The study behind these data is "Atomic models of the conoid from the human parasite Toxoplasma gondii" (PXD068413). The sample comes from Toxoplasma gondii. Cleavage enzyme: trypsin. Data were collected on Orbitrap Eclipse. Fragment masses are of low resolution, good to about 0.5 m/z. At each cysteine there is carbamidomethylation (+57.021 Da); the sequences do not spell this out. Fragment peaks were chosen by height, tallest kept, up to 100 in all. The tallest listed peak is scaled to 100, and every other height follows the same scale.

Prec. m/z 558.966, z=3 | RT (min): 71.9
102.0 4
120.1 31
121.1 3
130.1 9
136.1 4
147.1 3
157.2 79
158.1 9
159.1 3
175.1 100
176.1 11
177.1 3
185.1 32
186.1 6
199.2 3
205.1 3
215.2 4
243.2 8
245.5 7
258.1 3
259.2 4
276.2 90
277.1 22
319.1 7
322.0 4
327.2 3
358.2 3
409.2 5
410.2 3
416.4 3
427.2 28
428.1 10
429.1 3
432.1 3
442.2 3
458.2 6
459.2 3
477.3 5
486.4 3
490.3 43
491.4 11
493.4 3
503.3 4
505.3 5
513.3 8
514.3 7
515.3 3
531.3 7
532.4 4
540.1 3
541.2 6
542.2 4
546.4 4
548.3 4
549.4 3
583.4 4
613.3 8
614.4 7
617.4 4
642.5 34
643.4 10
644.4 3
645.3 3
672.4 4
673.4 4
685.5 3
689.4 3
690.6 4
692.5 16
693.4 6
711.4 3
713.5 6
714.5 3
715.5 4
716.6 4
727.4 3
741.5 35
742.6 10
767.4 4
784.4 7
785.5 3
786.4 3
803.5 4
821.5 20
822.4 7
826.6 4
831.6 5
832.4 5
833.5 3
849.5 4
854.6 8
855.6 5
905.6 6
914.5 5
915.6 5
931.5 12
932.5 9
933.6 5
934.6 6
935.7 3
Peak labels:
175.1 y1
490.3 y4
692.5 y6
821.5 y7
934.6 y8
513.3 b5
642.5 b6
741.5 b7
854.6 b8
157.2 y1-18
120.1 imm F
491.4 y4 M+1
643.4 b6 M+1
693.4 y6 M+1
742.6 b7 M+1
822.4 y7 M+1
855.6 b8 M+1
935.7 y8 M+1
Plausible peptides:
1. RVSVAEVLESDPAFR 99%
Formula: C73H119N21O24; Intensity explained: 45%; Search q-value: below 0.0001; Protein's organism: Toxoplasma gondii; Precursor neutral mass: 1673.876 Da; Order taken from the database: R1-A5, S10-D11, P12-F14